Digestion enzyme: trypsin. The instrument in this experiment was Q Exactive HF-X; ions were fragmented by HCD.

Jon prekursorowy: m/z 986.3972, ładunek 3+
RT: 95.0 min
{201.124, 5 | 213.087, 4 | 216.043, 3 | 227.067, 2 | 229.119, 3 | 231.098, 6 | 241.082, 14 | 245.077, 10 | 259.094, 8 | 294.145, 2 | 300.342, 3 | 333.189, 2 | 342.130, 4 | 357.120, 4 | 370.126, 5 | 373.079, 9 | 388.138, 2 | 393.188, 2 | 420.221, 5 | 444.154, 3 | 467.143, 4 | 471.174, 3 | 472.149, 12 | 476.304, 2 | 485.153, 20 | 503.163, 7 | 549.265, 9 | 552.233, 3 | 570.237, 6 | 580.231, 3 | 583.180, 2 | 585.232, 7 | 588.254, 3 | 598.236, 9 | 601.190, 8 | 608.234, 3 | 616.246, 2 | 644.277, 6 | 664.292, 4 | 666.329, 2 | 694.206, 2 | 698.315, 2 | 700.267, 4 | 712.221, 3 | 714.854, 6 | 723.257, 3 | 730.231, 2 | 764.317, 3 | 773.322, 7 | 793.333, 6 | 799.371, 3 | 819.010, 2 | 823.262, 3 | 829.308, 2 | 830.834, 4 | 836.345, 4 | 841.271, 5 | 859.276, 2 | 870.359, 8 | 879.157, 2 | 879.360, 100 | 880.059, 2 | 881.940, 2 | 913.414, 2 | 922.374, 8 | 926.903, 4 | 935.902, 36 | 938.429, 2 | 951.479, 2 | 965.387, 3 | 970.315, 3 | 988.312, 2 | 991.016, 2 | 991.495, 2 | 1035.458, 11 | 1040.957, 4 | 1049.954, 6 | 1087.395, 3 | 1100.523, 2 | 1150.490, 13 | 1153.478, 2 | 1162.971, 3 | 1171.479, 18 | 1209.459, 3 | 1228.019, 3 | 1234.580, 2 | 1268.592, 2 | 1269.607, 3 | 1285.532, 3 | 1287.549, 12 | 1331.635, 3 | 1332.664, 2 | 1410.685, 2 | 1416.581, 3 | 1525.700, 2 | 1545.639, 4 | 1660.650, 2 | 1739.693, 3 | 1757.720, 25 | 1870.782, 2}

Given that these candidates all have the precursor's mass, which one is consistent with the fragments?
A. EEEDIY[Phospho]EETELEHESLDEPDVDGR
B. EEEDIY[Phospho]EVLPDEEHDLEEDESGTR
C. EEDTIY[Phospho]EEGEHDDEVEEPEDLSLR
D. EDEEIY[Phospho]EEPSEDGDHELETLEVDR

The peptide is EEEDIY[Phospho]EVLPDEEHDLEEDESGTR (B). Counting the matched b and y ions gives 10 for A, 30 for B, 2 for C and 8 for D.

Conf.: 99%
Matched peaks: {"DI-CO internal": 201.124, "PD internal": 213.087, "imm(Y(ph))": 216.043, "ED-H2O internal": 227.067, "DI internal": 229.119, "a2": 231.098, "b2-H2O": 241.082, "ED internal": 245.077, "b2": 259.094, "y3": 333.189, "PDE internal": 342.130, "IY[Phospho] internal": 357.120, "b3-H2O": 370.126, "Y[Phospho]E internal": 373.079, "b3": 388.138, "y4": 420.221, "PDEE internal": 471.174, "DIY[Phospho] internal": 472.149, "b4-H2O": 485.153, "b4": 503.163, "y5": 549.265, "IY[Phospho]EV internal": 585.232, "a5": 588.254, "b5-H2O": 598.236, "EDIY[Phospho] internal": 601.190, "PDEEH internal": 608.234, "b5": 616.246, "y11^2+": 644.277, "y6": 664.292, "PDEEHD internal": 723.257, "y13-H2O^2+": 764.317, "y13^2+": 773.322, "y7": 793.333, "y14^2+": 830.834, "b6-H2O": 841.271, "b6": 859.276, "y15-H2O^2+": 870.359, "y15^2+": 879.360, "y8": 922.374, "y16-H2O^2+": 926.903, "y16^2+": 935.902, "b7-H2O": 970.315, "b7": 988.312, "y9": 1035.458, "y18-H2O^2+": 1040.957, "y18^2+": 1049.954, "b8": 1087.395, "y10": 1150.490, "y19-NH3^2+": 1162.971, "y19^2+": 1171.479, "y20^2+": 1228.019, "y21^2+": 1285.532, "y11": 1287.549, "y12": 1416.581, "y13": 1545.639, "y14": 1660.650, "y15-H2O": 1739.693, "y15": 1757.720, "y16": 1870.782}